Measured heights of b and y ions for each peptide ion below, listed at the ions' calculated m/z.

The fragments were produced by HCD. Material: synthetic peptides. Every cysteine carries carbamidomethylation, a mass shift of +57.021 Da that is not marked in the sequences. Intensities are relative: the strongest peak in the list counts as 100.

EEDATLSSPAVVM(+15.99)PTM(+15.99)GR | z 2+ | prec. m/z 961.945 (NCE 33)
```
175.119;15 (y1)
232.140;10 (y2)
259.092;17 (b2)
374.119;32 (b3)
445.157;12 (b4)
545.773;12 (y10++)
546.204;14 (b5)
577.276;70 (y5)
659.288;15 (b6)
724.312;34 (y6)
823.380;41 (y7)
922.448;12 (y8)
993.486;8 (y9)
1090.538;100 (y10)
1177.570;32 (y11)
1264.602;73 (y12)
1377.687;17 (y13)
1478.734;12 (y14)
```

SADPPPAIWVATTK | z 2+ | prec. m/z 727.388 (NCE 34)
```
147.113;19 (y1)
159.076;25 (b2)
248.160;10 (y2)
274.103;22 (b3)
349.208;7 (y3)
371.156;8 (b4)
420.245;10 (y4)
468.209;5 (b5)
493.787;25 (y9++)
519.314;7 (y5)
542.313;100 (y10++)
590.840;50 (y11++)
636.299;2 (b7)
705.393;19 (y6)
818.477;8 (y7)
889.514;10 (y8)
986.567;61 (y9)
1083.620;62 (y10)
1180.672;21 (y11)
```

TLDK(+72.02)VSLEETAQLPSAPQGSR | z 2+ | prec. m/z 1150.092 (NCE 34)
```
175.119;7 (y1)
215.139;9 (b2)
262.151;2 (y2)
319.172;4 (y3)
330.166;7 (b3)
530.282;18 (b4)
544.284;43 (y5)
615.321;7 (y6)
629.350;9 (b5)
702.353;4 (y7)
716.383;4 (b6)
799.406;100 (y8)
829.467;2 (b7)
912.490;27 (y9)
958.509;2 (b8)
1040.548;15 (y10)
1087.552;2 (b9)
1111.585;15 (y11)
1212.633;15 (y12)
1341.676;17 (y13)
1470.718;17 (y14)
1583.802;8 (y15)
1670.834;26 (y16)
1769.903;6 (y17)
```

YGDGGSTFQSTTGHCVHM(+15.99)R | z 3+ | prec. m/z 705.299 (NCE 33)
```
175.119;39 (y1)
221.092;100 (b2)
322.154;24 (y2)
336.119;55 (b3)
393.140;10 (b4)
450.162;5 (b5)
456.700;18 (y7++)
459.213;52 (y3)
537.194;4 (b6)
558.282;21 (y4)
778.807;4 (b15++)
861.378;41 (y15++)
889.888;43 (y16++)
912.393;26 (y7)
975.913;60 (y18++)
```

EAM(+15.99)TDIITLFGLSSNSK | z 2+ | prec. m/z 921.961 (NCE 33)
```
147.113;29 (y1)
201.087;10 (b2)
234.145;7 (y2)
348.122;18 (b3)
348.188;11 (y3)
435.220;23 (y4)
449.170;6 (b4)
522.252;43 (y5)
564.197;18 (b5)
635.336;9 (y6)
677.281;19 (b6)
692.357;72 (y7)
839.426;82 (y8)
952.510;39 (y9)
1053.557;100 (y10)
1166.642;78 (y11)
1279.726;28 (y12)
1394.753;18 (y13)
1495.800;17 (y14)
```

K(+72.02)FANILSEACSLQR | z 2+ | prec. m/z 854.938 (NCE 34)
```
175.119;100 (y1)
348.192;19 (b2)
419.229;19 (b3)
533.272;13 (b4)
```

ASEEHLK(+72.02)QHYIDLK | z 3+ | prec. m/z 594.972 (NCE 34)
```
147.113;54 (y1)
159.076;10 (b2)
260.197;100 (y2)
288.119;4 (b3)
375.224;12 (y3)
394.719;1 (y6++)
417.162;2 (b4)
488.308;5 (y4)
554.221;13 (b5)
558.806;3 (y8++)
566.773;22 (b9++)
615.348;7 (y9++)
648.304;16 (b10++)
651.371;13 (y5)
667.305;11 (b6)
683.878;14 (y10++)
704.846;5 (b11++)
748.399;4 (y11++)
762.360;46 (b12++)
788.430;13 (y6)
812.920;6 (y12++)
856.436;9 (y13++)
867.421;10 (b7)
916.489;4 (y7)
995.479;13 (b8)
1116.605;7 (y8)
1132.538;3 (b9)
1229.689;5 (y9)
```

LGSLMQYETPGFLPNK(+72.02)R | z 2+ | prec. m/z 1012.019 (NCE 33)
```
171.113;5 (b2)
175.119;17 (y1)
258.145;31 (b3)
371.229;10 (b4)
586.331;48 (y4)
699.415;15 (y5)
1000.557;100 (y8)
1101.605;45 (y9)
1230.648;38 (y10)
1393.711;37 (y11)
1521.770;17 (y12)
1652.810;13 (y13)
```

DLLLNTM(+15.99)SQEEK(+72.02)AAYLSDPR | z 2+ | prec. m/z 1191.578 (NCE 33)
```
175.119;8 (y1)
229.118;18 (b2)
272.172;100 (y2)
342.202;12 (b3)
455.286;2 (b4)
474.231;2 (y4)
587.315;6 (y5)
750.378;7 (y6)
821.415;8 (y7)
892.452;5 (y8)
1092.568;4 (y9)
1221.611;3 (y10)
1350.654;5 (y11)
1478.712;2 (y12)
1565.744;4 (y13)
```

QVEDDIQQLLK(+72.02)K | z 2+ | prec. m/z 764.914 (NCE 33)
```
147.113;78 (y1)
228.134;38 (b2)
347.229;100 (y2)
357.177;12 (b3)
415.261;28 (y6++)
460.313;48 (y3)
472.204;6 (b4)
573.397;28 (y4)
701.456;18 (y5)
829.514;20 (y6)
942.598;11 (y7)
1172.652;6 (y9)
1182.600;15 (b10)
1301.695;14 (y10)
```

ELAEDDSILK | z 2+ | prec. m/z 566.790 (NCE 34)
```
147.113;27 (y1)
243.134;21 (b2)
260.197;38 (y2)
314.171;3 (b3)
373.281;10 (y3)
445.727;1 (y8++)
460.313;22 (y4)
575.340;24 (y5)
690.367;73 (y6)
819.409;58 (y7)
890.447;100 (y8)
1003.531;3 (y9)
```

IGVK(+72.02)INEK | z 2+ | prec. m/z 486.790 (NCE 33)
```
147.113;4 (y1)
171.113;2 (b2)
270.181;1 (b3)
276.155;1 (y2)
352.203;10 (y5++)
390.198;1 (y3)
401.737;1 (y6++)
470.297;1 (b4)
503.282;1 (y4)
703.398;100 (y5)
802.467;12 (y6)
```